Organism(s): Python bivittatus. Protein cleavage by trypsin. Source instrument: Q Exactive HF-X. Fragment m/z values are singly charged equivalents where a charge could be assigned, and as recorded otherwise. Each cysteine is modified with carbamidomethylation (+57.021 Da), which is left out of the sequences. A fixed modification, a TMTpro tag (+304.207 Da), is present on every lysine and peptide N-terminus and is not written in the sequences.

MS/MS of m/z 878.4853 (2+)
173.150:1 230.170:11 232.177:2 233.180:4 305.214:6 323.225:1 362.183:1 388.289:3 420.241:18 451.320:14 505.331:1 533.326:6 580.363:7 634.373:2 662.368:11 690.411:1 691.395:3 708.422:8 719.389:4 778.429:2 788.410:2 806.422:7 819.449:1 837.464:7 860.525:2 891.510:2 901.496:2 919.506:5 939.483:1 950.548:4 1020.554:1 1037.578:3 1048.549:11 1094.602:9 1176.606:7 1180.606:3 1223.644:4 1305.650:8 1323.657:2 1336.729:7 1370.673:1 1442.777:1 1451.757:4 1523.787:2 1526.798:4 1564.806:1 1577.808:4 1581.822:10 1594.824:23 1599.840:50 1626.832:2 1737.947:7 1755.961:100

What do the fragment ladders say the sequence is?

Precursor m/z 878.4853 at 2+ works out to 1754.956 Da neutral mass.

y series, C-terminal end first, starting from the mass of water plus a proton (19.018):
y1 451.320: +432.302 = K(+304.21)
y2 580.363: +129.043 = E
y3 708.422: +128.059 = Q
y4 837.464: +129.042 = E
y5 950.548: +113.084 = L/I
y6 1037.578: +87.030 = S
y7 1094.602: +57.024 = G
y8 1223.644: +129.042 = E
y9 1336.729: +113.085 = L/I
How far from the last y ion to MH+? 419.23 = D with the terminal +304.21

b ladder (N-terminus first), start = proton (1.007):
b1 420.241: +419.234 = D with the terminal +304.21
b2 533.326: +113.085 = L/I
b3 662.368: +129.042 = E
b4 719.389: +57.021 = G
b5 806.422: +87.033 = S
b6 919.506: +113.084 = L/I
b7 1048.549: +129.043 = E
b8 1176.606: +128.057 = Q
b9 1305.650: +129.044 = E
Going from the last b ion to the whole peptide (MH+ minus water): 432.30 = K(+304.21)

Peptide matched to the spectrum: DLEGSLEQEK, computed mass 1754.955 Da. Caveat: nothing in these steps tells L from I.

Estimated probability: 99%
Annotated peaks: 451.320 [y1] | 580.363 [y2] | 708.422 [y3] | 837.464 [y4] | 950.548 [y5] | 1037.578 [y6] | 1094.602 [y7] | 1223.644 [y8] | 1336.729 [y9] | 420.241 [b1] | 533.326 [b2] | 662.368 [b3] | 719.389 [b4] | 806.422 [b5] | 919.506 [b6] | 1048.549 [b7] | 1176.606 [b8] | 1305.650 [b9] | 690.411 [y3-H2O] | 691.395 [y3-NH3] | 819.449 [y4-H2O] | 1020.554 [y6-NH3] | 788.410 [b5-H2O] | 901.496 [b6-H2O] | 505.331 [a2] | 634.373 [a3] | 778.429 [a5] | 891.510 [a6] | 1755.961 [precursor] | 305.214 [intact tag]